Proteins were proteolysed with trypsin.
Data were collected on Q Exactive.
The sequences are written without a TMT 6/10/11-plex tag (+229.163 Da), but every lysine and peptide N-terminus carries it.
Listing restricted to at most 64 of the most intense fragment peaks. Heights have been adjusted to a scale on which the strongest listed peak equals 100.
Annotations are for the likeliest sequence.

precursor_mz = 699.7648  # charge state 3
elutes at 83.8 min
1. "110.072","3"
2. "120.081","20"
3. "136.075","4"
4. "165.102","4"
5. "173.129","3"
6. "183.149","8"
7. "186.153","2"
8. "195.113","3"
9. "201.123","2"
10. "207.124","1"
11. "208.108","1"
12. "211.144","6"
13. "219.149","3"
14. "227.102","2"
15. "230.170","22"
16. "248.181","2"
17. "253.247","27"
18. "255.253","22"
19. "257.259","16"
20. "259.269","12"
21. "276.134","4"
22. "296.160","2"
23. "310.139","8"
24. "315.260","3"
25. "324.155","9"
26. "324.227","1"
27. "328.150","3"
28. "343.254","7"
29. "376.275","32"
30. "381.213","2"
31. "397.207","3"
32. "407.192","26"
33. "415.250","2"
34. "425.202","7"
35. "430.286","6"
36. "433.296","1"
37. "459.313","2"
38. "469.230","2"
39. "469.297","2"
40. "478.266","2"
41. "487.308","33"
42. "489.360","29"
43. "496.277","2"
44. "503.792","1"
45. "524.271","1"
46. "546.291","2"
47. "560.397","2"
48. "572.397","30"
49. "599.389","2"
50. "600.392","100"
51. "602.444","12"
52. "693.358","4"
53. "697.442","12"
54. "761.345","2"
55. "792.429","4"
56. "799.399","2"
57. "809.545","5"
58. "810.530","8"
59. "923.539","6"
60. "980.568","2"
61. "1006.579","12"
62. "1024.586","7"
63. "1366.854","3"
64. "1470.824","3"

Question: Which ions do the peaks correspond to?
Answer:
376.275 y(1)
489.360 y(2)
602.444 y(3)
343.254 b(1)
430.286 b(2)
487.308 b(3)
600.392 b(4)
697.442 b(5)
923.539 b(7)
1024.586 b(8)
810.530 y(5)-17
469.297 b(3)-18
1006.579 b(8)-18
315.260 a(1)
459.313 a(3)
572.397 a(4)
173.129 internal TV-28
183.149 internal LP-28
195.113 internal PP
201.123 internal TV
211.144 internal LP
227.102 internal PE
276.134 internal FQ
310.139 internal PET-18
324.155 internal PPE
324.227 internal PLL
328.150 internal PET
425.202 internal PPET
524.271 internal PPETV
120.081 imm(F)
230.170 intact tag

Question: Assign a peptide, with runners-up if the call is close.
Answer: LSGLPPETVFQPLLK
How sure: high, 99%

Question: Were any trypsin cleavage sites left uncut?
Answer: It has none.

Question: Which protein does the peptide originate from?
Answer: W2 domain-containing protein (KIW84_033421, A0A9D4XVS8, Pisum sativum), residues 158 to 172.

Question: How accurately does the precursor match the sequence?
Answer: Calculated m/z 699.7623 implies an error of +3.6 ppm.